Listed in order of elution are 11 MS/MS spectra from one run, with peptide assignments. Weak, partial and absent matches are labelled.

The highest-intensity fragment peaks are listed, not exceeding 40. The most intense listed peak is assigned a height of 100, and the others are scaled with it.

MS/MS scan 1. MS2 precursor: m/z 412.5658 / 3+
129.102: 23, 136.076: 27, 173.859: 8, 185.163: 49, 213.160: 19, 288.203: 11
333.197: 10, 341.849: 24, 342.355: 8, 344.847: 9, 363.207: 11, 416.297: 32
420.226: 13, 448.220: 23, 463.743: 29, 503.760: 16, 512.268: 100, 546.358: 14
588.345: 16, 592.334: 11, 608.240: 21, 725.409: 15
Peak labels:
ion	m/z
y3 +LRK	416.297
y5 +GD	588.345
y6 +H	725.409
y6++	363.207
y7++ +N	420.226
y8++ +S	463.743
y9++ +P	512.268
y9+++	341.849
b2 +VL	213.160
y1-H2O	129.102
y9-NH3++	503.760
a2	185.163
internal PSNHGD	608.240
Peptide call: VLPSNHGDLRK
How sure: 99%
Bond coverage: 6 of 10 | Observed mass: 1234.676 Da

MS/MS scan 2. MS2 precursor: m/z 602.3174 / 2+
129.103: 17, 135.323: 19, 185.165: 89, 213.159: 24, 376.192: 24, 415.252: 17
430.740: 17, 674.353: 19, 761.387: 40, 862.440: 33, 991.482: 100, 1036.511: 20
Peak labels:
ion	m/z
y4	376.192
y7 +NAL	674.353
y8 +S	761.387
y9 +T	862.440
y10 +E	991.482
b2 +VI	213.159
a2	185.165
Peptide call: VIETSNALSGGR
How sure: 90%
Bond coverage: 5 of 11 | Observed mass: 1202.620 Da

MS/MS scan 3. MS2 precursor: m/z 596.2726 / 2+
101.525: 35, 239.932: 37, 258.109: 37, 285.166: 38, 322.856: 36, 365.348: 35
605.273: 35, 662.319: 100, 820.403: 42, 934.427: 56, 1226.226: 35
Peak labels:
ion	m/z
y6	662.319
y8 +SA	820.403
y9 +N	934.427
b3 +DAA	258.109
Peptide call: DAANSAPAFGDR
How sure: 90%
Bond coverage: 3 of 11 | Observed mass: 1190.531 Da

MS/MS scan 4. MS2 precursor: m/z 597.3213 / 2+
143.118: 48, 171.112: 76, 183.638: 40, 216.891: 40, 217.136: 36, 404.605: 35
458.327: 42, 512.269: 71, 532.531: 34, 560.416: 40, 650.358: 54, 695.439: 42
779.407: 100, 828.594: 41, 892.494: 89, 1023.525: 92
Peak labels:
ion	m/z
y5	650.358
y6 +E	779.407
y7 +I	892.494
y8 +M	1023.525
y8++	512.269
b2 +AV	171.112
a2	143.118
Peptide call: AVMIESPYKR
How sure: 90%
Bond coverage: 4 of 9 | Observed mass: 1192.628 Da

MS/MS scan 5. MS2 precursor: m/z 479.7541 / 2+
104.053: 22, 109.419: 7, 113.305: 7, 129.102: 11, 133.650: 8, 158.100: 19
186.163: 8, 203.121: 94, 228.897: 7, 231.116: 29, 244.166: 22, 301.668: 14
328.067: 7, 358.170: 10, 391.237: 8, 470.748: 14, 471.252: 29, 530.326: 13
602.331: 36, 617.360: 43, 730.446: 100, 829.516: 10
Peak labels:
ion	m/z
y2 +PK	244.166
y3 +F	391.237
y5 +PN	602.331
y5++	301.668
y1-H2O	129.102
parent-H2O++	470.748
Peptide call: QDLPNFPK
How sure: 90%
Bond coverage: 3 of 7 | Observed mass: 957.494 Da

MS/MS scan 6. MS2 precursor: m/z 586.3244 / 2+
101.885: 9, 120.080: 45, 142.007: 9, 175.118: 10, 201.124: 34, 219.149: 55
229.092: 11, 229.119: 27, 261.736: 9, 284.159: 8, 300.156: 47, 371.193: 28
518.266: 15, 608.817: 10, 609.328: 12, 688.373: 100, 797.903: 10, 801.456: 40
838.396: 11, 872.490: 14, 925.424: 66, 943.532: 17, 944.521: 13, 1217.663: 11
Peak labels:
ion	m/z
y1 +R	175.118
y4 +TNQ	518.266
y6 +GI	688.373
y7 +I	801.456
y8 +A	872.490
y9 +A	943.532
b2 +DI	229.119
b3 +A	300.156
b4 +A	371.193
a2	201.124
Peptide call: DIAAIGITNQR
How sure: 99%
Bond coverage: 6 of 10 | Observed mass: 1170.634 Da

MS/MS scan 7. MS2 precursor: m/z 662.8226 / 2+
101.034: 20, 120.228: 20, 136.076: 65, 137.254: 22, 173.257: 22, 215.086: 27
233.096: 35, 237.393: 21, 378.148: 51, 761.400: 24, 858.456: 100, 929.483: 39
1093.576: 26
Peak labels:
ion	m/z
y7	761.400
y8 +P	858.456
y9 +A	929.483
b2 +MT	233.096
b2-H2O	215.086
b3-H2O	378.148
imm. Y	136.076
Peptide call: MTYAPDLDTAVK
How sure: 90%
Bond coverage: 4 of 11 | Observed mass: 1323.631 Da

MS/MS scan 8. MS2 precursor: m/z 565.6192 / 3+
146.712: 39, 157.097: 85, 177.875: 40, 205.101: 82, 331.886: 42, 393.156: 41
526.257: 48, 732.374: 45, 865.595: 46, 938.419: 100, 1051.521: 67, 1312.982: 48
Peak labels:
ion	m/z
y9	938.419
y10 +L	1051.521
y10++	526.257
a2	205.101
Peptide call: TMQGLILGSDGEKMSK
How sure: 60%
Could also be: another sequence or form, 40%
Observed mass: 1693.836 Da

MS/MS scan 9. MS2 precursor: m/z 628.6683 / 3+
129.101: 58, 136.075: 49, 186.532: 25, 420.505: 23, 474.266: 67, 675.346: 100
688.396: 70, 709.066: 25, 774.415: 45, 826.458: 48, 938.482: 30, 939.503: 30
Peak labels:
ion	m/z
y5	474.266
y7 +TL	688.396
y9 +SY	938.482
b7	675.346
b8 +V	774.415
y1-H2O	129.101
imm. Y	136.075
Peptide call: KFGGADVVATSYTLAQGAK
How sure: 90%
Bond coverage: 5 of 18 | Observed mass: 1882.983 Da

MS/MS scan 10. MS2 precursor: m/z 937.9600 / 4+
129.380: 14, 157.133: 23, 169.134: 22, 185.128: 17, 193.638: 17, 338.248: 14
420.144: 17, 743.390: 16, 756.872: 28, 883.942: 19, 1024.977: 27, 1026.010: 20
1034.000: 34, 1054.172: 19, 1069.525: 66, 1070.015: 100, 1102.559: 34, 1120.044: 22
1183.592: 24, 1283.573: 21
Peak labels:
ion	m/z
y9	1102.559
y15++	883.942
y17++ +NW	1034.000
y18++ +A	1069.525
b2 +AL	185.128
b13++	756.872
a2	157.133
Peptide call: ALEMKPLETQENQVANWEYATTVPVKDDRMNK
How sure: 60%
Could also be: another sequence or form, 40%
Observed mass: 3747.811 Da

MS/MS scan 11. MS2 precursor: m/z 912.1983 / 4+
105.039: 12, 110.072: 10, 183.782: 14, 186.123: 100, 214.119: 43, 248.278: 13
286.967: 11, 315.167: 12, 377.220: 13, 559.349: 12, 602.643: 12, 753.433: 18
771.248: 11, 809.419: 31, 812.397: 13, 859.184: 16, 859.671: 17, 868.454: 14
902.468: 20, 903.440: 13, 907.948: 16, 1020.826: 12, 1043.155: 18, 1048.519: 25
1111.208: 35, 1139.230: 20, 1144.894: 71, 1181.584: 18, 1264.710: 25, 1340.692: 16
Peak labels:
ion	m/z
y5	559.349
y7 +GH	753.433
y7++	377.220
y8 +D	868.454
y12	1264.710
y15++ +HDT	809.419
y16++ +W	902.468
y29+++	1048.519
y31+++ +ST	1111.208
y32+++ +T	1144.894
b2 +NV	214.119
b3 +T	315.167
a2	186.123
parent-NH3++++	907.948
imm. H	110.072
Peptide call: NVTSTPGIRDDMENAGAIWHDTPSIVDGHIISAR
How sure: 90%
Bond coverage: 9 of 33 | Observed mass: 3644.764 Da

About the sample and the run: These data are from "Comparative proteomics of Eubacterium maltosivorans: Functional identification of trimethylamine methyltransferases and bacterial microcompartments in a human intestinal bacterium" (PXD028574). The sample was sourced from Eubacterium maltosivorans. Conditions of this sample: material: cells; medium: basal medium with 2.5 g/L peptone and 2.5 g/L yeast extract; treatment: betaine; dose: 20 mM; time: late exponential phase. Digestion enzyme: trypsin. The instrument was Orbitrap Exploris 480, and the fragmentation method was HCD.